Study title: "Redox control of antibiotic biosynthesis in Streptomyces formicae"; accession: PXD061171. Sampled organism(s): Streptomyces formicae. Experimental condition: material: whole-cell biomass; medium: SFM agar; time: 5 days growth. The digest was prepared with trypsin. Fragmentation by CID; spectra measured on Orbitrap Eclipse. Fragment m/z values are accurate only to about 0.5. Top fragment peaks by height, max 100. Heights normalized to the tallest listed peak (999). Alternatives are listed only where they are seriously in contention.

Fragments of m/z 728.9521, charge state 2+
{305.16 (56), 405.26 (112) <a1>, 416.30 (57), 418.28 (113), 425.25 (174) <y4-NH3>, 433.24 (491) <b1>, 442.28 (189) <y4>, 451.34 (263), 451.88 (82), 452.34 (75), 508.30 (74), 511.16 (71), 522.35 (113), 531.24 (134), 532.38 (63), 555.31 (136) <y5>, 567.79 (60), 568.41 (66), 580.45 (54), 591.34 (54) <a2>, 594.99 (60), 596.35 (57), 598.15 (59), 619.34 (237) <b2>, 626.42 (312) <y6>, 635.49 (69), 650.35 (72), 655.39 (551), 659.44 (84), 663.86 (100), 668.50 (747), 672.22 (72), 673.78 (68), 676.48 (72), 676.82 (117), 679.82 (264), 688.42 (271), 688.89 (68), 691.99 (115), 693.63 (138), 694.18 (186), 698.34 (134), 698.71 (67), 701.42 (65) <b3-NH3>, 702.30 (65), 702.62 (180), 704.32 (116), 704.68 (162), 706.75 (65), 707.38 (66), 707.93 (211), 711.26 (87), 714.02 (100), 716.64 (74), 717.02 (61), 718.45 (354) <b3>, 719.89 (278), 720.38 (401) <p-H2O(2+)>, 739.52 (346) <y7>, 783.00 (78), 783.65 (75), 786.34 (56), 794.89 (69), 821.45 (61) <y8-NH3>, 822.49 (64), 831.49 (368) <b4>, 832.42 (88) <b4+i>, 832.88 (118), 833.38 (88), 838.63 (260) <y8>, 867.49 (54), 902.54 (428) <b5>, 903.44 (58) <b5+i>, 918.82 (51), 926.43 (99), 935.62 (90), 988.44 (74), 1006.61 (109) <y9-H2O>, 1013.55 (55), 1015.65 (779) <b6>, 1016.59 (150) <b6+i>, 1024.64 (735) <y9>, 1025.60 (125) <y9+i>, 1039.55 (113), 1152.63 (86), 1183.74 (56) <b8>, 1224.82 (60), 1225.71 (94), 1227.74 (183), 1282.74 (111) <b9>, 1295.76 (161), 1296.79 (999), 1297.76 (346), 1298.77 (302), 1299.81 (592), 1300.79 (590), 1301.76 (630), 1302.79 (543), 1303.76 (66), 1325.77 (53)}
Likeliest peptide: (tmtpro)-QWVLALPAVR
Conf.: 0.99
Molecular formula: C63[13C]7H114N16[15N]2O15 | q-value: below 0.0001 | From protein: FAD-binding domain-containing protein (KY5_0682c, A0A291Q1T5) | Location: 132-141 | Taxon: Streptomyces formicae